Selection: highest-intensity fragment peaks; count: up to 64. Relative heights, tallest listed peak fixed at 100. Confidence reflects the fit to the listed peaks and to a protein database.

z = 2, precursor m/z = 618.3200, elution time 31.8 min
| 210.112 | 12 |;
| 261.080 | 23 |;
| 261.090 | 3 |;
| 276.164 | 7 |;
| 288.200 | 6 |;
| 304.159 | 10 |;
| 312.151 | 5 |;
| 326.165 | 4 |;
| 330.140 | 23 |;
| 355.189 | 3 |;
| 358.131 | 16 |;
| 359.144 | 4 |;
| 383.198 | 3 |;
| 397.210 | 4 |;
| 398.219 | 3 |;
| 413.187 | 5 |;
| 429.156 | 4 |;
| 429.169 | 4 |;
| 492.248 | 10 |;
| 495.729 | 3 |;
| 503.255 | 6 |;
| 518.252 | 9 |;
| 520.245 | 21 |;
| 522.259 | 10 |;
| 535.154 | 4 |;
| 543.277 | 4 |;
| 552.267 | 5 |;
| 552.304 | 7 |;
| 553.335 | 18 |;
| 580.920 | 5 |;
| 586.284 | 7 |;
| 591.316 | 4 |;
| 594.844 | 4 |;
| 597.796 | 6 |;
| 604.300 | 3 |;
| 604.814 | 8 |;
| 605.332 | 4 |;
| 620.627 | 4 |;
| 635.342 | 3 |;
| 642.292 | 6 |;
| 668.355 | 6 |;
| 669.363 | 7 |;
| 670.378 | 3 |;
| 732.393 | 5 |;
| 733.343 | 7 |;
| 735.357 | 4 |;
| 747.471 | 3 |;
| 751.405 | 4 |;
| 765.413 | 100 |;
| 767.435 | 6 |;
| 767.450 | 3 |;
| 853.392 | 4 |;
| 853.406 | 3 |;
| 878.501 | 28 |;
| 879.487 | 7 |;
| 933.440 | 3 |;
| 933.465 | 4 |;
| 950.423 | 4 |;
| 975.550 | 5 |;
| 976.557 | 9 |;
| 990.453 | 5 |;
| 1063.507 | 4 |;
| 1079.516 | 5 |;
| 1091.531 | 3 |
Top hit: D[-18.0106]YPLPDVAHVK
Certainty: strong, 90%
Also possible: none close
Modifications: dehydration on D1 | Monoisotopic mass: 1234.6346 Da | Error: -7.4 ppm | Bonds covered: 7 of 10
Assigned peaks: b2 (261.08) | internal PDV (312.15) | internal LPD (326.17) | a3 (330.14) | b3 (358.13) | b9++ (495.73) | internal PDVAH (520.25) | y5 (553.34) | y6 (668.36) | y7 (765.41) | b8 (853.41) | y8 (878.50) | y9 (975.55) | b9 (990.45)

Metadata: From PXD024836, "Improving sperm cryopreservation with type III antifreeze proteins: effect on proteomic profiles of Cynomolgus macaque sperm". Sample details: organism: Macaca fascicularis; material: sperm. Proteolysis was carried out with trypsin. MS instrument: timsTOF Pro.